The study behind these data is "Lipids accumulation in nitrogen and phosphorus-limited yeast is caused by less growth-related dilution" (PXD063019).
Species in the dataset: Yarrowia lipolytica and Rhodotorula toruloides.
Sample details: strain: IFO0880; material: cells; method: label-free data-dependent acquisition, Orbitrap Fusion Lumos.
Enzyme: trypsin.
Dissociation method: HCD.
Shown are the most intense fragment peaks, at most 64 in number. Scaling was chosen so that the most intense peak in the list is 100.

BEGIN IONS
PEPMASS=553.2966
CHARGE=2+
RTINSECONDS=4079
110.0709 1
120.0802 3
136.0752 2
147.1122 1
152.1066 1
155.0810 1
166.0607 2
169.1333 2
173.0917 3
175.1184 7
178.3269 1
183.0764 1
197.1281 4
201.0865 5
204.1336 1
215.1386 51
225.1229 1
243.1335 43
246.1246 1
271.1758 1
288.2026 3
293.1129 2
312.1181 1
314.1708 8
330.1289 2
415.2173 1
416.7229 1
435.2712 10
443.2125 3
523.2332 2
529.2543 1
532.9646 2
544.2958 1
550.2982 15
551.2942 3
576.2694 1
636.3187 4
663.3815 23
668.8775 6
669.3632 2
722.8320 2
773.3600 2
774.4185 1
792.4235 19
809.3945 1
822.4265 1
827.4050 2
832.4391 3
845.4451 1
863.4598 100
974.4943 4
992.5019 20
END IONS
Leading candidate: LEAELDFIR
Confidence in the match: 0.99
Chemical formula: C50H80N12O16
Monoisotopic mass: 1104.5815 Da
Error: -2.6 ppm
Cleavages seen: 8 of 8
Residues whose order the peaks leave open: none
Peaks accounted for: 175.1184 y1 | 288.2026 y2 | 435.2712 y3 | 550.2982 y4 | 663.3815 y5 | 792.4235 y6 | 863.4598 y7 | 992.5019 y8 | 243.1335 b2 | 314.1708 b3 | 443.2125 b4 | 271.1758 y2-NH3 | 774.4185 y6-H2O | 845.4451 y7-H2O | 974.4943 y8-H2O | 225.1229 b2-H2O | 215.1386 a2 | 415.2173 a4 | 544.2958 precursor-H2O++ | 173.0917 EA-CO internal | 183.0764 EA-H2O internal | 201.0865 EA internal | 312.1181 EAE-H2O internal | 330.1289 EAE internal | 120.0802 imm. F